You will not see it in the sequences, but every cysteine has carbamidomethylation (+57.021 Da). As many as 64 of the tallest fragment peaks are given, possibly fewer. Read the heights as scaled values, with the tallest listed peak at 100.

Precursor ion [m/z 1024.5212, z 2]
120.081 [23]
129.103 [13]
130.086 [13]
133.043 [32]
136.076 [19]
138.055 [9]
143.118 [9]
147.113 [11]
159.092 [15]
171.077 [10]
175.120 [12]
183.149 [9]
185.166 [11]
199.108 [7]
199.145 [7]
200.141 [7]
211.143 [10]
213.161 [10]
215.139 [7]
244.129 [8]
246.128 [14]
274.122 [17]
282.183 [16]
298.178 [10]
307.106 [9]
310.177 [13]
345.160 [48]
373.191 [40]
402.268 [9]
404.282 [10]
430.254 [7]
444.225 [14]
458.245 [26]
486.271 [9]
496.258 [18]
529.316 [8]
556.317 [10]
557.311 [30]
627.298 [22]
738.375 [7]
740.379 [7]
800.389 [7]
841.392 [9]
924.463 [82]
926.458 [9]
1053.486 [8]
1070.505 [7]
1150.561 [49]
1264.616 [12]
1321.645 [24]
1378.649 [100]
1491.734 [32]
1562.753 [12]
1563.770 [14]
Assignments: 147.113 = y1+; 310.177 = y2+; 496.258 = y3+; 627.298 = y4+; 740.379 = y5+; 924.463 = y7+; 1150.561 = y9+; 1264.616 = y10+; 1321.645 = y11+; 1378.649 = y12+; 1491.734 = y13+; 1562.753 = y14+; 213.161 = b2+; 373.191 = b3+; 486.271 = b4+; 557.311 = b5+; 129.103 = y1-H2O+; 130.086 = y1-NH3+; 185.166 = a2+; 529.316 = a5+; 246.128 = internal CL-CO; 274.122 = internal CL; 298.178 = internal PSL; 345.160 = internal CLA; 458.245 = internal CLAI; 133.043 = C(cam) immonium; 136.076 = Y immonium; 159.092 = W immonium; 1563.770 = y14+ isotope
Peptide candidates:
  LVCLAIGGNPEPSLMWYK 99%
Matched intensity: 75%
Backbone bonds with an ion: 14 of 17
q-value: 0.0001
From protein: Nephrin (NPHS1, O60500)
Location: 463-480

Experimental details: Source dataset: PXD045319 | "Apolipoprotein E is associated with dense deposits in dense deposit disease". Sample from Homo sapiens. Conditions of this sample: material: laser-microdissected glomeruli (FFPE kidney biopsy). The enzyme used for digestion was trypsin.